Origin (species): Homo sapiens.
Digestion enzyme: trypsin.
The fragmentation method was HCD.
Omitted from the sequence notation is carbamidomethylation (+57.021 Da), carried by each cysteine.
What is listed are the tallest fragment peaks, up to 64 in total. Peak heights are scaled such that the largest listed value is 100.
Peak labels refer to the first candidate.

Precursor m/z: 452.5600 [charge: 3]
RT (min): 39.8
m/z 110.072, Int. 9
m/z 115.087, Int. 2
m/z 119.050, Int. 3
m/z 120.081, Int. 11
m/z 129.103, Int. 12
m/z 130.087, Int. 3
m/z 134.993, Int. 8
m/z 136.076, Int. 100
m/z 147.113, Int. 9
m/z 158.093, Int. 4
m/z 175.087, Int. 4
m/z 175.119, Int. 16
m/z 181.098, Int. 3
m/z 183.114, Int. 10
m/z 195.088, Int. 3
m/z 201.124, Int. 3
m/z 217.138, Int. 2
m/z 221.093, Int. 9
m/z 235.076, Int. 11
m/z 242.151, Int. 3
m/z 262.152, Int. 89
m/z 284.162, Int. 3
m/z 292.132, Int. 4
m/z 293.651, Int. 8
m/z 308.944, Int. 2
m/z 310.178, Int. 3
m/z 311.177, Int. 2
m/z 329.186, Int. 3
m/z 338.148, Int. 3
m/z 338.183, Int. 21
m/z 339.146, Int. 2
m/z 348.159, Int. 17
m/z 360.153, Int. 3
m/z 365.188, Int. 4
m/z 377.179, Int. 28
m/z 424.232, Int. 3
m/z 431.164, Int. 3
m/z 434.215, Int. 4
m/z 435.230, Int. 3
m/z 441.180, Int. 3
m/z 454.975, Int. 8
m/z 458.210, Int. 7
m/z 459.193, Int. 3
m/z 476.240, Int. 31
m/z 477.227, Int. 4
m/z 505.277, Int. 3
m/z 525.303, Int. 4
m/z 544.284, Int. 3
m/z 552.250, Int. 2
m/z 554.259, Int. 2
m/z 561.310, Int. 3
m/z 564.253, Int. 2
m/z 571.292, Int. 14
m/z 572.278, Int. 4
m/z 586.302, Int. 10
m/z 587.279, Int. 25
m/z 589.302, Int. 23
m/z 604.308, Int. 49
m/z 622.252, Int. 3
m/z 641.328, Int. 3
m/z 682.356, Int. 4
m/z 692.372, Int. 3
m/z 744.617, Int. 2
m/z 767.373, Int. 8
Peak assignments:
136.08,Y immonium
158.09,y(1)-NH3
175.12,y(1)
183.11,int SL-H2O
201.12,int SL
235.08,b(2)
242.15,int LQ
262.15,y(2)
284.16,b(3)-CH4SO
292.13,int YQ
293.65,y(5)-H2O 2+
329.19,int SLQ
348.16,b(3)
360.15,y(3)-NH3
377.18,y(3)
458.21,b(4)-H2O
459.19,b(4)-NH3
476.24,y(4)
525.30,b(5)-CH4SO
561.31,y(9) 2+
571.29,b(5)-H2O
572.28,b(5)-NH3
586.30,y(5)-H2O
587.28,y(5)-NH3
589.30,b(5)
604.31,y(5)
767.37,y(6)
Proposed sequence: M(ox)SLQLYQVDSR (confidence 0.99)
PTMs: oxidation on M1; Molecular formula: C57H94N16O20S; Source protein: 5'-AMP-activated protein kinase catalytic subunit alpha-1 (PRKAA1, Q13131); Organism: Homo sapiens